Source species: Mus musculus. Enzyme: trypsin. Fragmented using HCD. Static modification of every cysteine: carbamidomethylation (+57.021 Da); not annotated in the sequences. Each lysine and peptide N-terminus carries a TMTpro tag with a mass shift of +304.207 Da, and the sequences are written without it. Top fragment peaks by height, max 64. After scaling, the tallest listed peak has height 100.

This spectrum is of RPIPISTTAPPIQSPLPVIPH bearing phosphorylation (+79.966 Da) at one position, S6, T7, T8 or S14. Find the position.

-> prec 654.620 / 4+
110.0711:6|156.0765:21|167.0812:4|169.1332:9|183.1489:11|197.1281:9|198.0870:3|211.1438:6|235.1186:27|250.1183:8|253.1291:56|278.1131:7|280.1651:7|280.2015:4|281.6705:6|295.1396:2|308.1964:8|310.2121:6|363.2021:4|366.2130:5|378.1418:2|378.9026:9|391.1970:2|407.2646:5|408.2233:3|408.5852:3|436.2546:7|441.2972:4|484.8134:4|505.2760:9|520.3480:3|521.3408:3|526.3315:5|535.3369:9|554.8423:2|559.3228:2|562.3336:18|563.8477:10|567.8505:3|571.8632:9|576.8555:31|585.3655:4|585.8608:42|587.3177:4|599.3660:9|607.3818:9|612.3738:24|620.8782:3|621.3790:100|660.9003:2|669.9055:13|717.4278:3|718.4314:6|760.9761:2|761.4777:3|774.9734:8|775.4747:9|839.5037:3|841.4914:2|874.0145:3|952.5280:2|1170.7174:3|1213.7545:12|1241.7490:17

Modified at S14: RPIPISTTAPPIQS(ph)PLPVIPH. On the basis of b8++ at 585.8608, b9++ at 621.3790 and b9 at 1241.7490, the site that fits is S14, not T8. S14, not T7, is consistent with b8++ at 585.8608, b9++ at 621.3790 and b9 at 1241.7490. The fragment evidence, b8++ at 585.8608, b9++ at 621.3790 and b9 at 1241.7490, agrees with S14 but not with S6.

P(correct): 99%
Interpreted peaks:
- 156.0765: y1
- 253.1291: y2
- 366.2130: y3
- 562.3336: y5
- 281.6705: y5++
- 441.2972: b5++
- 484.8134: b6++
- 535.3369: b7++
- 1170.7174: b8
- 585.8608: b8++
- 1241.7490: b9
- 621.3790: b9++
- 669.9055: b10++
- 718.4314: b11++
- 774.9734: b12++
- 235.1186: y2-H2O
- 841.4914: y8-H3PO4
- 526.3315: b7-H2O++
- 576.8555: b8-H2O++
- 612.3738: b9-H2O++
- 660.9003: b10-H2O++
- 1213.7545: a9
- 169.1332: int(PV-CO)
- 183.1489: int(PI-CO)
- 197.1281: int(PV)
- 211.1438: int(PI)
- 308.1964: int(PIP)
- 310.2121: int(LPV)
- 378.1418: int(S(ph)PL)
- 407.2646: int(PLPV)
- 436.2546: int(PPIQ)
- 520.3480: int(PLPVI)
- 110.0711: imm. H
- 775.4747: b12++ iso1